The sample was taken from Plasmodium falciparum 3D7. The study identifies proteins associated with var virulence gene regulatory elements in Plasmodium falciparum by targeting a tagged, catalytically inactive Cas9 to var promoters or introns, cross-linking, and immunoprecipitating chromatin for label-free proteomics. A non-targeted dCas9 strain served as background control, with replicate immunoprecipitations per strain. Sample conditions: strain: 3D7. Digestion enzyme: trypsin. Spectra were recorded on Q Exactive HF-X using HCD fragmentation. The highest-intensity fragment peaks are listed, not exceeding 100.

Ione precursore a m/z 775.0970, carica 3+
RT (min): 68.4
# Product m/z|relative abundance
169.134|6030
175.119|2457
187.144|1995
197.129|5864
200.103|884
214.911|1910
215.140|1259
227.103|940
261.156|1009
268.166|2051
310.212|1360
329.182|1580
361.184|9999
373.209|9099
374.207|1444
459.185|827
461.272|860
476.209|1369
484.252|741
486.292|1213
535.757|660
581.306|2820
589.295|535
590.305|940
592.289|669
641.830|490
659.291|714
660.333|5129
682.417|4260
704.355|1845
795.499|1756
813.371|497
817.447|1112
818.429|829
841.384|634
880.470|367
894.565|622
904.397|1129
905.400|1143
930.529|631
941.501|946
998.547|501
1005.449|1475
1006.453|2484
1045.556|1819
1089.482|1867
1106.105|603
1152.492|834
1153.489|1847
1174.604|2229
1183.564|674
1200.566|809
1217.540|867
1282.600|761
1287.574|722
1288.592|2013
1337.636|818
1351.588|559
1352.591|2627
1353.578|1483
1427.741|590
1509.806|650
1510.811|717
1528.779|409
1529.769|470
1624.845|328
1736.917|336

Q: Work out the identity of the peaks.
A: 373.209 = y3 +PEK, 486.292 = y4 +I, 682.417 = y6 +PV, 795.499 = y7 +L, 894.565 = y8 +V, 941.501 = y16++, 215.140 = b2 +IT, 329.182 = b3 +N, 592.289 = b10++, 641.830 = b11++ +V, 1528.779 = b13 +FV, 197.129 = b2-H2O, 1624.845 = b14-NH3, 187.144 = a2, 310.212 = internal-VLP

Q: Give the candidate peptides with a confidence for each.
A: ITNINNNRENVFVLPVIPEK (0.99)
Probable second peptide in the scan: NPYEDLLNESINK (2+, m/z 774.88): 261.156 = y2, 461.272 = y4, 704.355 = y6, 817.447 = y7, 930.529 = y8, 1045.556 = y9, 1174.604 = y10